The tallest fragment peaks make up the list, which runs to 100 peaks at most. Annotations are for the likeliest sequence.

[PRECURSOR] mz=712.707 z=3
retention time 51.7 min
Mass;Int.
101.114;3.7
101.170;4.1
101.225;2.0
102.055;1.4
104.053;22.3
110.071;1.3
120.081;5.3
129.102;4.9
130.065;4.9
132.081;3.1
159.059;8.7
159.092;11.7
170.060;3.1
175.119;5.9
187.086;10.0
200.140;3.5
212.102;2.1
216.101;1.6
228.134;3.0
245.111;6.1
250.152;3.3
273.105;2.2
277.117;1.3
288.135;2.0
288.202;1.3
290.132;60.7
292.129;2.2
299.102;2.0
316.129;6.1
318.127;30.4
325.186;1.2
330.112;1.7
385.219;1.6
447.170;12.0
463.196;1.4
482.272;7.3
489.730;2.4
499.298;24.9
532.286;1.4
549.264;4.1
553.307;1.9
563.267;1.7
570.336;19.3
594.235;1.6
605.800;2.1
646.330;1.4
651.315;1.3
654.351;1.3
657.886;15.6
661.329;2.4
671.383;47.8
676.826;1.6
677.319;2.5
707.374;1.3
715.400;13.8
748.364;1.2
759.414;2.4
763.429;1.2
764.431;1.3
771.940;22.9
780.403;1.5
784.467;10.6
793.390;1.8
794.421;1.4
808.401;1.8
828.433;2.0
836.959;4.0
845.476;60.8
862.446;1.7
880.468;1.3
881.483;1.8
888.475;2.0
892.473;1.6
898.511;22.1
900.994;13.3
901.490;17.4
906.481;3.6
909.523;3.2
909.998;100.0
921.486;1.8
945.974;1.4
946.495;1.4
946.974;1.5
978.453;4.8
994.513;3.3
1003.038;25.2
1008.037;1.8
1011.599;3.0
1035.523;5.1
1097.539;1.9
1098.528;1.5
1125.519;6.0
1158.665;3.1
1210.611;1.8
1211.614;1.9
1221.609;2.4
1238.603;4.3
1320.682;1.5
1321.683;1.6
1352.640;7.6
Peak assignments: 175.119 -> y1 +R, 288.202 -> y2 +I, 499.298 -> y4 +PN, 250.152 -> y4^2+, 570.336 -> y5 +A, 671.383 -> y6 +T, 784.467 -> y7 +I, 898.511 -> y8 +N, 1011.599 -> y9 +I, 1158.665 -> y10 +F, 657.886 -> y11^2+ +R, 715.400 -> y12^2+ +D, 771.940 -> y13^2+ +L, 845.476 -> y14^2+ +F, 909.998 -> y15^2+ +E, 1003.038 -> y16^2+ +W, 318.127 -> b2 +MW, 447.170 -> b3 +E, 594.235 -> b4 +F, 978.453 -> b7 +LDR, 489.730 -> b7^2+, 1125.519 -> b8 +F, 563.267 -> b8^2+, 1238.603 -> b9 +I, 1352.640 -> b10 +N, 676.826 -> b10^2+, 385.219 -> y3-NH3, 482.272 -> y4-NH3, 553.307 -> y5-NH3, 654.351 -> y6-NH3, 881.483 -> y8-NH3, 763.429 -> y13-NH3^2+, 836.959 -> y14-NH3^2+, 900.994 -> y15-H2O^2+, 901.490 -> y15-NH3^2+, 290.132 -> a2, 1210.611 -> a9, 200.140 -> IN-CO internal, 212.102 -> PN internal, 228.134 -> IN internal, 277.117 -> EF internal, 288.135 -> WE-CO internal, 316.129 -> WE internal, 325.186 -> PNI internal, 463.196 -> WEF internal, 532.286 -> FLDR internal, 102.055 -> E immonium, 104.053 -> M immonium, 120.081 -> F immonium, 159.092 -> W immonium, 1211.614 -> a9 13C
Rank 1: MWEFLDRFINITAPNIR
Probability correct: 99%
Runners-up: nothing close
PTMs: none | Elemental formula: C99H150N26O25S | Bond coverage: 15 of 16 | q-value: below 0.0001 | Observed mass: 2135.099 Da

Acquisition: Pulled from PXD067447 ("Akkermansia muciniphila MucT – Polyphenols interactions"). The sample material stems from Akkermansia muciniphila ATCC BAA-835. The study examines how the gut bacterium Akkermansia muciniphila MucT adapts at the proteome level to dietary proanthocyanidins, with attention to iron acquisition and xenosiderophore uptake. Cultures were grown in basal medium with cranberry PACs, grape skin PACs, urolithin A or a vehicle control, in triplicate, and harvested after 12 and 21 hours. Sample conditions: strain: MucT (ATCC BAA-835); material: cells; medium: basal medium; treatment: vehicle control; time: 21 h. Protein digestion was performed with trypsin. Which instrument and fragmentation? Orbitrap Exploris 480 and HCD.